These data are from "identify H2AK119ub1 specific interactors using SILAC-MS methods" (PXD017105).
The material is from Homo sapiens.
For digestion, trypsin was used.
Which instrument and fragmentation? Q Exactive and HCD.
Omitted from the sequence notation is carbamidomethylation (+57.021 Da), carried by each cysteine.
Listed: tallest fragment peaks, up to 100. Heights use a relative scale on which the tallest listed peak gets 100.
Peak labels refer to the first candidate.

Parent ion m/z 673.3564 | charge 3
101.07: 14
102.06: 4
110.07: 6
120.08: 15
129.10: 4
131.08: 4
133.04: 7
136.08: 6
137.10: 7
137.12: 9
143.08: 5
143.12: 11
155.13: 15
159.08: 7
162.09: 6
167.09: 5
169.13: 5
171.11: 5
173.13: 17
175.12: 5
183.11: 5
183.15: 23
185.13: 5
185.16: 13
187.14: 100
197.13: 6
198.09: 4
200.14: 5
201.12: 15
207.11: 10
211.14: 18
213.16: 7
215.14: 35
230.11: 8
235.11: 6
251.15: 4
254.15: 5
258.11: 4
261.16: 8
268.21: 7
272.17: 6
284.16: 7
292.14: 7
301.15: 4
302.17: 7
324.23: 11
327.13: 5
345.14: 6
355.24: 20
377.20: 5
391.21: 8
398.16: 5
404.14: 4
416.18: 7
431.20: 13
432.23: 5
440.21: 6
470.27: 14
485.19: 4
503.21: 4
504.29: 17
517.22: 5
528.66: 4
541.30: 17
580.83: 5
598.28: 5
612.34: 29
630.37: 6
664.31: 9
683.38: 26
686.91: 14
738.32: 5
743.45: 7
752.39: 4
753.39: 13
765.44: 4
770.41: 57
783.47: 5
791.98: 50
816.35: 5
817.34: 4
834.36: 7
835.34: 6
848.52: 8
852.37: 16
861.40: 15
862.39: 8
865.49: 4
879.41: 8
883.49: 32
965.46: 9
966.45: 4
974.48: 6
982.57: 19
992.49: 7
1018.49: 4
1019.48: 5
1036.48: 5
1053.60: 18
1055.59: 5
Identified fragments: y1 +K(+8.01) 155.13, y2 +I 268.21, y3 +S 355.24, y4 +D 470.27, y5 +A 541.30, y6 +A 612.34, y7 +A 683.38, y8 +S 770.41, y9 +L 883.49, y10 +V 982.57, y11 +A 1053.60, b2 +TL 215.14, b3 +S 302.17, b7 738.32, b8 +N 852.37, b9 +I 965.46, y1-H2O 137.12, y8-NH3 753.39, y8-NH3++ 377.20, y9-H2O 865.49, b2-H2O 197.13, b3-H2O 284.16, b8-H2O 834.36, b8-NH3 835.34, b10-H2O 1018.49, a2 187.14, int. SA-CO 131.08, int. AA 143.08, int. AV-CO 143.12, int. SA 159.08, int. AV 171.11, int. LS-CO 173.13, int. LS-H2O 183.11, int. IA 185.13, int. VL-CO 185.16, int. LS 201.12, int. SF-CO 207.11, int. VL 213.16, int. SAA 230.11, int. SF 235.11, int. AAD 258.11, int. SAAA 301.15, int. AADS 345.14, int. SSDN 404.14, Imm-F 120.08, b10-H2O M+1 1019.48
Peptide: TLSFSSDNIAVLSAAADSIK(+8.01) (confidence 0.99)
Elemental formula: C81[13C]6H144N20[15N]2O32; Error: +0.7 ppm; Bonds covered: 15 of 19; Species: Homo sapiens; Observed mass: 2017.047 Da